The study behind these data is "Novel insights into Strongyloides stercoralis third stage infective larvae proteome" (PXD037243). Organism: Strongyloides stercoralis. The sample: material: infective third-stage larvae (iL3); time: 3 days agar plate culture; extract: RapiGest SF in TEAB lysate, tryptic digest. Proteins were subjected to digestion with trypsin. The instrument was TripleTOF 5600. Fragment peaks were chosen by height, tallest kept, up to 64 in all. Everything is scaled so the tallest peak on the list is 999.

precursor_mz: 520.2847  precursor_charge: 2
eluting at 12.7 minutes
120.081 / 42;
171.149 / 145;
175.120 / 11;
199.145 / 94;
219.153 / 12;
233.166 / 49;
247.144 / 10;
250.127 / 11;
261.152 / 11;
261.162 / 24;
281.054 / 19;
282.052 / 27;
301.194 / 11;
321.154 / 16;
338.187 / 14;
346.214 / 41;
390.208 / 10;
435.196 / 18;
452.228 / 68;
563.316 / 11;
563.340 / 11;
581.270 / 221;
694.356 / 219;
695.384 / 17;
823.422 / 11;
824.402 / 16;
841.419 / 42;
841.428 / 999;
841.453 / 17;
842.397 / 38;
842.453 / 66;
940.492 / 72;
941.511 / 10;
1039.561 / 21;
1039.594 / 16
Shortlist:
1) VVFLENYR - 0.99
Molecular formula: C49H74N12O13
Calculated mass: 1038.5498 Da
Mass error: +4.8 ppm
Bond coverage: 7 of 7
Residues the ladder does not order: none
Peak annotations:
120.081 / 42 [imm. F];
171.149 / 145 [a2];
175.120 / 11 [y1];
199.145 / 94 [b2];
219.153 / 12 [unassigned];
233.166 / 49 [FL-28 internal];
247.144 / 10 [VF internal];
250.127 / 11 [unassigned];
261.152 / 11 [unassigned];
261.162 / 24 [FL internal];
281.054 / 19 [unassigned];
282.052 / 27 [unassigned];
301.194 / 11 [unassigned];
321.154 / 16 [y2-17];
338.187 / 14 [y2];
346.214 / 41 [b3];
390.208 / 10 [unassigned];
435.196 / 18 [y3-17];
452.228 / 68 [y3];
563.316 / 11 [unassigned];
563.340 / 11 [unassigned];
581.270 / 221 [y4];
694.356 / 219 [y5];
695.384 / 17 [unassigned];
823.422 / 11 [unassigned];
824.402 / 16 [y6-17];
841.419 / 42 [y6];
841.428 / 999 [unassigned];
841.453 / 17 [unassigned];
842.397 / 38 [unassigned];
842.453 / 66 [unassigned];
940.492 / 72 [y7];
941.511 / 10 [unassigned];
1039.561 / 21 [precursor];
1039.594 / 16 [unassigned]